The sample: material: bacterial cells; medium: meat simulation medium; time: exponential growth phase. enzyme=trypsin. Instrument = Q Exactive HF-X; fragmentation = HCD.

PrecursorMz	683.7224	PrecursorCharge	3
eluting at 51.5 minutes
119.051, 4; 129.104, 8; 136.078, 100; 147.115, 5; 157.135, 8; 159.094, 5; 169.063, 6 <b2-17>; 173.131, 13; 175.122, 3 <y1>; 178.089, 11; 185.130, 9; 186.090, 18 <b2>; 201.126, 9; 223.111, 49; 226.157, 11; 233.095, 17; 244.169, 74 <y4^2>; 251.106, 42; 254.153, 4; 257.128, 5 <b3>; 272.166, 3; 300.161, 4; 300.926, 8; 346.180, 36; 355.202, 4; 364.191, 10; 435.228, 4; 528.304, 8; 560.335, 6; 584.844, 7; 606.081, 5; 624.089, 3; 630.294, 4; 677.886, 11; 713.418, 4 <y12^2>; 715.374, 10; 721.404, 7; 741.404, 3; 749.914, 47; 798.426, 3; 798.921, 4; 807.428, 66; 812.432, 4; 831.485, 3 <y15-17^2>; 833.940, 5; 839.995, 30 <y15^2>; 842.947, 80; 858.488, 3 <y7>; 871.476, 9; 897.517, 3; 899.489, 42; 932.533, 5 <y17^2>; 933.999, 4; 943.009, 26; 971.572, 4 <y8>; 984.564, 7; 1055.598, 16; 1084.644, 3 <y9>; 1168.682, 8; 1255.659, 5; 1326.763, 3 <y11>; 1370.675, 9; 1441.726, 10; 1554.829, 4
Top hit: GQANPGVVNQLLNQELAKR
Reliability: secure, 99%
Alternatives: nothing close
Error: +15.9 ppm; Explained intensity: 17%; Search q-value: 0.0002; Source protein: Aspartyl/glutamyl-tRNA(Asn/Gln) amidotransferase subunit B (gatB, A0AAW9JTS0); Residues: 458-476; Taxon: Carnobacterium maltaromaticum; Order not shown by the fragments: G1-Q2, P5-V7, N9-Q10, N13-E15, L16-K18
Probably co-isolated: YSLADGSWIAIRPSGTEPK (3+), giving 147.115 (y1), 251.106 (b2), 364.191 (b3), 435.228 (b4), 715.374 (y7), 871.476 (y8), 1055.598 (y10), 1168.682 (y11)